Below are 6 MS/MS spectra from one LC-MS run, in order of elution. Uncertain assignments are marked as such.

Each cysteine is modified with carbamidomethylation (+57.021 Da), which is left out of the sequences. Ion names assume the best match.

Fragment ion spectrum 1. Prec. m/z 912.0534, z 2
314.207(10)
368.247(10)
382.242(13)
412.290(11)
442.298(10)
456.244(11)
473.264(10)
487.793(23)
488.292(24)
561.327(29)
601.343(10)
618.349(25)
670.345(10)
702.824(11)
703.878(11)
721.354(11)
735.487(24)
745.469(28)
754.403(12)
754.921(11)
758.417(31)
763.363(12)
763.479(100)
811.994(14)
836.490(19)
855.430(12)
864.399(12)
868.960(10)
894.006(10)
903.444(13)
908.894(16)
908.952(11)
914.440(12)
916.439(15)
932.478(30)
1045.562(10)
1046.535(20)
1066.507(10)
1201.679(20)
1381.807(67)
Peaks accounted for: y_13 = 1381.807; y_15++ +IK = 811.994; b_3 +SII = 314.207; b_4 +K = 442.298
Potential peptides:
1. SIIKPQVNVVTIVDGLK, probability 0.60

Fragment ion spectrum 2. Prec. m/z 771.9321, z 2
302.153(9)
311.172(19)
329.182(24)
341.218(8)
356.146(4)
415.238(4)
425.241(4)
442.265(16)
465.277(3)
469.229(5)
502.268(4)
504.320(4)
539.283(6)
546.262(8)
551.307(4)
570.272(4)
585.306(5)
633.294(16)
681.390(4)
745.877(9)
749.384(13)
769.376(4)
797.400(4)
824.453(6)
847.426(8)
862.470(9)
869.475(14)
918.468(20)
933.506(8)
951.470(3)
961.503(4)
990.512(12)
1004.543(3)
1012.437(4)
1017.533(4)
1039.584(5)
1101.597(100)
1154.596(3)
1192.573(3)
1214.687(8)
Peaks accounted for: y_7 = 749.384; y_8 +I = 862.470; y_9 +A = 933.506; y_10 +A = 1004.543; y_11 +P = 1101.597; y_11++ = 551.307; y_12 +L = 1214.687; b_3 +LSQ = 329.182; b_4 +L = 442.265; b_7 +PAA = 681.390; b_3-H2O = 311.172; b_4-NH3 = 425.241; internal PAAIGE = 539.283
Potential peptides:
1. LSQLPAAIGELTAMK, probability 0.90
Molecular formula: C68H119N17O21S
Calculated mass: 1541.8487 Da
Intensity explained: 55%
Bonds covered: 6 of 14
Order not shown by the fragments: L1-Q3, G9-K15

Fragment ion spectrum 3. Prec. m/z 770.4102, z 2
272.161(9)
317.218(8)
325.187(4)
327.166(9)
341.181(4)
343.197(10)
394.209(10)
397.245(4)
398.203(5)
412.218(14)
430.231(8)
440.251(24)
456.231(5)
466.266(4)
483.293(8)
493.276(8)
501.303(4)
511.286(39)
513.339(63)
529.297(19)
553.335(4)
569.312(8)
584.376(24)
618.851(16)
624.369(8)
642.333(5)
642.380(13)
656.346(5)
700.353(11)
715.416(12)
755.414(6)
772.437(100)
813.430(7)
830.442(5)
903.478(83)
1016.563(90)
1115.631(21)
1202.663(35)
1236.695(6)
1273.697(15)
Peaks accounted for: y_5 = 569.312; y_6 +S = 656.346; y_7 +V = 755.414
Potential peptides:
1. RIEADVTVSHEGVK, probability 0.60

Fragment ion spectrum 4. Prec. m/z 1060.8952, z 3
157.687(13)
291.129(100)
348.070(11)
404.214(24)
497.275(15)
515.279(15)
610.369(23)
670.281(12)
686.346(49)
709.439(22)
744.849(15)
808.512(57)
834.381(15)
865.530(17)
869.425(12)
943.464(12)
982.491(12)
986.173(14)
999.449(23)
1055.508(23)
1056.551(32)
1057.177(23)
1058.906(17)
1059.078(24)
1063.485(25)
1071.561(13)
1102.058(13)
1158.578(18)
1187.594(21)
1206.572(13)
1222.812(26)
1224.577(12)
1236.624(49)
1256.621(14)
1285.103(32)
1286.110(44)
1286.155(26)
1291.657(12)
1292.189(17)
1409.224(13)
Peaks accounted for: y_22++ = 1158.578; y_24++ +VG = 1236.624; y_25++ +V = 1286.155; y_27++ +FV = 1409.224; b_5 = 610.369; b_6 +V = 709.439; b_7 +V = 808.512; b_8 +G = 865.530
Potential peptides:
1. ILHFVVVGGGPTGVEFSAELHDFLVQDVAK, probability 0.60

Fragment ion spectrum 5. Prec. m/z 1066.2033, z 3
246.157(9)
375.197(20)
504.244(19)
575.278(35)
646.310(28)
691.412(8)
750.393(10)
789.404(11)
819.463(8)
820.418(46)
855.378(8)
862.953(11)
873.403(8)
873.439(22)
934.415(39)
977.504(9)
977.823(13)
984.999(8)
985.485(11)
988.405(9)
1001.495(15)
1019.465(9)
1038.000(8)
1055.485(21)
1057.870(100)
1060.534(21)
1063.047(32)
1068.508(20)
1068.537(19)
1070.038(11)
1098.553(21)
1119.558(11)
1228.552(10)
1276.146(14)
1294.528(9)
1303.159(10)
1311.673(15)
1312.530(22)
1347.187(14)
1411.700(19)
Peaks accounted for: y_2 +AR = 246.157; y_3 +E = 375.197; y_4 +E = 504.244; y_5 +A = 575.278; y_6 +A = 646.310; y_8 +NL = 873.439; y_9 +Q = 1001.495; b_17++ = 862.953; b_21++ = 1098.553; b_24++ +QNL = 1276.146; b_25++ +A = 1311.673; b_26++ +A = 1347.187; b_27++ +E = 1411.700; b_25-NH3++ = 1303.159; parent-NH3+++ = 1060.534
Potential peptides:
1. GLDVSKPGETIESIANLQDEVQNLAAEEAR, probability 0.90
Molecular formula: C134H222N38O52
Calculated mass: 3195.5895 Da
Intensity explained: 37%
Bonds covered: 8 of 29
Order not shown by the fragments: G1-L17, Q18-V21, N23-L24, A29-R30

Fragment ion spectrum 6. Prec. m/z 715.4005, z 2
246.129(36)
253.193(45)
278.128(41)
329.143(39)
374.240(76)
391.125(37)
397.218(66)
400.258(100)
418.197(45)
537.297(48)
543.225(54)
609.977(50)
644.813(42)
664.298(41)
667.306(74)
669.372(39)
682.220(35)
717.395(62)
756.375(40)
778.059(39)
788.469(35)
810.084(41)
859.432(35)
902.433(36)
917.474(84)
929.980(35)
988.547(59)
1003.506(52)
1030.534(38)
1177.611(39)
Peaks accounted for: y_7 = 917.474; y_8 +L = 1030.534; b_4 = 400.258
Potential peptides:
1. KLSALHQSYLNR, probability 0.60

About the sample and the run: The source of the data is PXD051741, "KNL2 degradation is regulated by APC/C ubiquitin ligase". Derived from Arabidopsis thaliana. The sample: extract: IgG bead affinity purification, in-gel tryptic digest. Enzyme used for proteolysis: trypsin. The instrument was maXis.